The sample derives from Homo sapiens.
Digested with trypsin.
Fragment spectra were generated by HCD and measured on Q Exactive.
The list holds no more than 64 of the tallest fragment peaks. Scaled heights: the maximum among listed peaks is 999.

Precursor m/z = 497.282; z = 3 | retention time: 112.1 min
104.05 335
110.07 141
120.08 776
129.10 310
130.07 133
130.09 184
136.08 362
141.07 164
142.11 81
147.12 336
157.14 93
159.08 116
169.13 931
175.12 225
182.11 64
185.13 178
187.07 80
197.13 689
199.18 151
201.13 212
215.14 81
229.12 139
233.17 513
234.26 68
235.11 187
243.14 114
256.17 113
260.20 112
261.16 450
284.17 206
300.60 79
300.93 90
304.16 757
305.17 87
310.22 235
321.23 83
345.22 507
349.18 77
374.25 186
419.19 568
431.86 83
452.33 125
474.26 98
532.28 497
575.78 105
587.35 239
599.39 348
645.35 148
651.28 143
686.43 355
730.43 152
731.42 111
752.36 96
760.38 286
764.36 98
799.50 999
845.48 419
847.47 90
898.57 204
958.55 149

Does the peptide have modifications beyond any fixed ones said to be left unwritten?
No, nothing to report.

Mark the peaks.
immonium M = 104.05, immonium F = 120.08, y1 = 175.12, y2 = 304.16, b3-H2O = 321.23, y3 = 419.19, b4 = 452.33, y4 = 532.28, b5 = 599.39, y5 = 645.35, b6 = 730.43, y6 = 760.38, b8 = 958.55

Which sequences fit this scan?
KPLLFMDLLDER - confident

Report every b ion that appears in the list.
b4, b5, b6 and b8.

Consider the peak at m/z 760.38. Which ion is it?
m/z: 760.38 | Ion: y6 | Description: the last 6 residues (DLLDER), charge 1+

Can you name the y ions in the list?
y1, y2, y3, y4, y5 and y6.